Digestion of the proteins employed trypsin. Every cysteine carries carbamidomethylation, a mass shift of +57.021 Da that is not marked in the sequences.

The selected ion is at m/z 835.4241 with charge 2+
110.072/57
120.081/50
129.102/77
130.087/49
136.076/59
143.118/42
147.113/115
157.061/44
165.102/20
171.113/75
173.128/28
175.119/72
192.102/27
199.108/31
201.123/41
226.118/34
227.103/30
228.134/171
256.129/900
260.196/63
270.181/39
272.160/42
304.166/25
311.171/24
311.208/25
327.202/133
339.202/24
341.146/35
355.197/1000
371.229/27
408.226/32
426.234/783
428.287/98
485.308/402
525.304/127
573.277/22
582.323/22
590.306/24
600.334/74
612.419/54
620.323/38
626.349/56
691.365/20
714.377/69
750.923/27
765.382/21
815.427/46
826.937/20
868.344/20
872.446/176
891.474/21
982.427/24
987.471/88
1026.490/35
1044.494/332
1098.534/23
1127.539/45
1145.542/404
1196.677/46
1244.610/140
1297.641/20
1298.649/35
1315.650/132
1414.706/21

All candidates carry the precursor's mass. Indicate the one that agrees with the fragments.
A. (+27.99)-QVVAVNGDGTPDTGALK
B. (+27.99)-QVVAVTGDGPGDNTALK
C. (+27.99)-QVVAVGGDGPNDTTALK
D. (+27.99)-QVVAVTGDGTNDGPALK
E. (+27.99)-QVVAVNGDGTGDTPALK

Answer: D
Matches (b and y ions) = 12 for A, 17 for B, 13 for C, 21 for D and 14 for E.

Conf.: 90%
Explained peaks: [(147.113, "y1"), (260.196, "y2"), (428.287, "y4"), (485.308, "y5"), (600.334, "y6"), (714.377, "y7"), (815.427, "y8"), (872.446, "y9"), (987.471, "y10"), (1044.494, "y11"), (1145.542, "y12"), (573.277, "y12(2+)"), (1244.610, "y13"), (1315.650, "y14"), (1414.706, "y15"), (157.061, "b1"), (256.129, "b2"), (355.197, "b3"), (426.234, "b4"), (525.304, "b5"), (626.349, "b6"), (129.102, "y1-18"), (130.087, "y1-17"), (582.323, "y6-18"), (1026.490, "y11-18"), (1127.539, "y12-18"), (1297.641, "y14-18"), (408.226, "b4-18"), (228.134, "a2"), (327.202, "a3"), (143.118, "VA-28 internal"), (171.113, "VA internal"), (173.128, "VT-28 internal"), (201.123, "VT internal"), (226.118, "GPA internal"), (270.181, "VVA internal"), (272.160, "AVT internal"), (339.202, "GPAL internal"), (341.146, "DGPA internal"), (371.229, "VAVT internal")]